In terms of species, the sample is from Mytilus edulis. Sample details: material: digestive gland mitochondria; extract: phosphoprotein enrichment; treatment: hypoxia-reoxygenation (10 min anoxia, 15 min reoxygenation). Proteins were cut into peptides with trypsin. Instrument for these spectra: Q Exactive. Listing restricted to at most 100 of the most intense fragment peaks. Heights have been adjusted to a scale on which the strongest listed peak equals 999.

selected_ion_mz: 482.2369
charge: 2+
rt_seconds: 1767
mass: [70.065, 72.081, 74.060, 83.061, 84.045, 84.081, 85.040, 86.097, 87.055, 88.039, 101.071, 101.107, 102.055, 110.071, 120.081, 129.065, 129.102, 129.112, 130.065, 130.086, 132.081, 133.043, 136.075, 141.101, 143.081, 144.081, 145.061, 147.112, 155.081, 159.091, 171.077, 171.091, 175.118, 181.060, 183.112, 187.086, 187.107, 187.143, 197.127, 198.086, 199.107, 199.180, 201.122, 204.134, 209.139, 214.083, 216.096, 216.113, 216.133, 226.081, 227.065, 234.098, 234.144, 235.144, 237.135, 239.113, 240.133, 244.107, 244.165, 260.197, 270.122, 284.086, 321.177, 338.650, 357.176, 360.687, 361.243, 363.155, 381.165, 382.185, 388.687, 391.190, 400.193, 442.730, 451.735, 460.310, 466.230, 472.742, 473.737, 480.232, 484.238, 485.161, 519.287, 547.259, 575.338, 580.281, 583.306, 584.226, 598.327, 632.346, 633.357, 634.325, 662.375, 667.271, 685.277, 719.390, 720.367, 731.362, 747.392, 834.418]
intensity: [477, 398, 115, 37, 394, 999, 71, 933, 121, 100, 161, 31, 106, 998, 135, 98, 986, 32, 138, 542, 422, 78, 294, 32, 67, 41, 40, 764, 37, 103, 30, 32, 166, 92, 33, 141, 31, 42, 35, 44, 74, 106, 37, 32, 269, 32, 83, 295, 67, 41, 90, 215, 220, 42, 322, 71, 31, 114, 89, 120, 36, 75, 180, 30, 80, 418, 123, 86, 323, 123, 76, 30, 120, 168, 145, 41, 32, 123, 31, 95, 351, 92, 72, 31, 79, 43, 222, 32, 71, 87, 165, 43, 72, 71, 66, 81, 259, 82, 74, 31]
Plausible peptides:
#1 GWHVYSSK (0.99)
Elemental formula: C45H62N12O12; Calculated monoisotopic mass: 962.4610 Da; Share of listed intensity explained: 49%; Backbone bonds with an ion: 6 of 7; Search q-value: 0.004; Source protein: NDUFB6 (MEDL_17043, A0A8S3R5L2); Position in protein: 153-160; Species: Mytilus edulis; Observed mass: 962.459 Da; Order not fixed by the main ion series: G1-W2
Annotation: 147.112 is y1 +K, 234.144 is y2 +S, 321.177 is y3 +S, 484.238 is y4 +Y, 583.306 is y5 +V, 720.367 is y6 +H, 360.687 is y6 2+, 244.107 is b2 +GW, 381.165 is b3 +H, 480.232 is b4 +V, 129.102 is y1-H2O, 130.086 is y1-NH3, 216.133 is y2-H2O, 466.230 is y4-H2O, 363.155 is b3-H2O, 216.113 is a2, 400.193 is HVY internal, 72.081 is imm. V, 84.081 is imm. K-NH3, 101.107 is imm. K, 110.071 is imm. H, 136.075 is imm. Y, 159.091 is imm. W